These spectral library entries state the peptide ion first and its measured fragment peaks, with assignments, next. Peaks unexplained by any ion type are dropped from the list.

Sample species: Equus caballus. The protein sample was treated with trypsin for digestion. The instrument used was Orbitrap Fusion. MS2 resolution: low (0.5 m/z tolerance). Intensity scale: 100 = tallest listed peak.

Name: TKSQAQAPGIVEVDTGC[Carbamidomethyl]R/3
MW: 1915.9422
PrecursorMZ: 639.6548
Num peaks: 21
392.17 30 y3
491.95 34 b10^2+
493.29 28 y4
541.51 74 b11^2+
590.27 19 y5-18
602.00 61 y11^2+
606.03 100 b12^2+
608.30 91 y5
609.34 34 y5 13C
655.50 48 b13^2+
707.36 59 y6
708.27 29 y6 13C
712.99 52 b14^2+
715.50 25 b7
763.66 47 b15^2+
792.09 22 b16^2+ or y15-18^2+
800.96 24 y15^2+
836.38 65 y7
837.41 22 y7 13C
935.47 24 y8
982.61 23 b10
Match confidence: very strong, 99%